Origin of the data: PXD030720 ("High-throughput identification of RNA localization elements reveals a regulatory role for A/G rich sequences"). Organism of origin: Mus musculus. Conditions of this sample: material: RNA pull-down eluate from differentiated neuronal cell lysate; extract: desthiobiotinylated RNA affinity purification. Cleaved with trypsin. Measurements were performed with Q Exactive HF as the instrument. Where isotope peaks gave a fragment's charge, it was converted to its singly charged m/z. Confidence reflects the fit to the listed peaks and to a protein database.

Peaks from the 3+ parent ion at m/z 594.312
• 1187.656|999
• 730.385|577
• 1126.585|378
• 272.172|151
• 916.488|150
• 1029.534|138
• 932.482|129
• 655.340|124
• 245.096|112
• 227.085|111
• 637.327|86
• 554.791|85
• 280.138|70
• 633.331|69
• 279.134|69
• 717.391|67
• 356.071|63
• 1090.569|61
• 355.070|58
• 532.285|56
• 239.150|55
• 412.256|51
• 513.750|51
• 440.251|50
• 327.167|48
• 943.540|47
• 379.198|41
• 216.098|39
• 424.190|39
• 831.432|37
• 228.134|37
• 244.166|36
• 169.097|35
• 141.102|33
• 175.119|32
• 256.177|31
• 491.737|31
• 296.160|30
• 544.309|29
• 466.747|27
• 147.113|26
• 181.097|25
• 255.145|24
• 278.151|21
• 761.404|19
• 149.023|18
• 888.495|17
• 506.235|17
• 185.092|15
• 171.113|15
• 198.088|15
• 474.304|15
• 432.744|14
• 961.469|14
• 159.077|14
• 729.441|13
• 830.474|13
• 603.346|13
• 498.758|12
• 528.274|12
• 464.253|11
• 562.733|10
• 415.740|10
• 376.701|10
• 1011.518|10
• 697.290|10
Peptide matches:
  PATGISQPPTTPTGQATR	confident
Mods: none; Chemical formula: C75H125N23O27; Explained intensity: 44%; Taxon: Mus musculus; Observed mass: 1779.914 Da; Residues whose order the peaks leave open: P1-A2, T3-G4, S6-Q7, G14-T17
Matched peaks: 141.102: a2 | 159.077: int. TG | 169.097: b2 | 171.113: int. GI | 175.119: y1 | 198.088: int. SQ-H2O | 216.098: int. SQ | 278.151: int. PPT-H2O | 296.160: int. PPT | 327.167: b4 | 412.256: a5 | 440.251: b5 | 466.747: y9++ | 532.285: y5 | 554.791: y11-H2O++ | 633.331: y6 | 637.327: b7-H2O | 655.340: b7 | 730.385: y7 | 831.432: y8 | 932.482: y9 | 1011.518: y10-H2O | 1029.534: y10 | 1126.585: y11